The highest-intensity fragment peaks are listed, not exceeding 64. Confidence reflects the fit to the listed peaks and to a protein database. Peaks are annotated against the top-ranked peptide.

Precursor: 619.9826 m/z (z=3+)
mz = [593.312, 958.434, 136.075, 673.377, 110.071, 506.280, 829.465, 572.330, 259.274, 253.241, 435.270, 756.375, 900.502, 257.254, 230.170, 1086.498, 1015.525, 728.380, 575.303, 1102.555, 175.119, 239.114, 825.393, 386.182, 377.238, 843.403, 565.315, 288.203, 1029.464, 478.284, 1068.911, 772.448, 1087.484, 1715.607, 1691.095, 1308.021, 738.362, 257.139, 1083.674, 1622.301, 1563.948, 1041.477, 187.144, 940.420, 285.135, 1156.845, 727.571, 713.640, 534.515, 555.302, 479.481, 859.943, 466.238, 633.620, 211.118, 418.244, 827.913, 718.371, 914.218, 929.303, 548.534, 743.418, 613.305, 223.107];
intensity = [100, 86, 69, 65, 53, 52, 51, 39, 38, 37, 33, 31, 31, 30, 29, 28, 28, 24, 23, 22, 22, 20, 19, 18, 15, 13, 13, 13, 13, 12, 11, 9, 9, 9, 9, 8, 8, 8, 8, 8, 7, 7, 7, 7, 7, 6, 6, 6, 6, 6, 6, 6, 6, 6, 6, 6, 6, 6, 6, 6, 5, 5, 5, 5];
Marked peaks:
175.119	y1
288.203	y2
435.270	y3
572.330	y4
673.377	y5
772.448	y6
829.465	y7
900.502	y8
1015.525	y9
1102.555	y10
377.238	b1
506.280	b2
593.312	b3
756.375	b4
843.403	b5
958.434	b6
1029.464	b7
1086.498	b8
418.244	y3-NH3
555.302	y4-NH3
575.303	b3-H2O
738.362	b4-H2O
825.393	b5-H2O
940.420	b6-H2O
478.284	a2
565.315	a3
728.380	a4
211.118	internal TH-CO
239.114	internal TH
257.139	internal HF-CO
285.135	internal HF
386.182	internal THF
110.071	H immonium
136.075	Y immonium
230.170	intact tag
Potential peptides:
* [TMT6plex]-FESYSDAGVTHFLR (confidence 99%)
Monoisotopic mass: 1856.9260 Da; Matched intensity: 78%; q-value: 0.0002; Residues whose order the peaks leave open: none

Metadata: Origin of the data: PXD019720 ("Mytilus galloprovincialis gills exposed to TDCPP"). The biological material was derived from Mytilus galloprovincialis. Sample details: run type: fraction series; material: gills; mixed conditions: control, solvent control (acetone) and TDCPP 10 µg/L at 7 and 28 days; extract: high pH reversed-phase peptide fraction; fraction: fraction 7. enzyme=trypsin. The experiment used LTQ Orbitrap Elite as its mass spectrometer.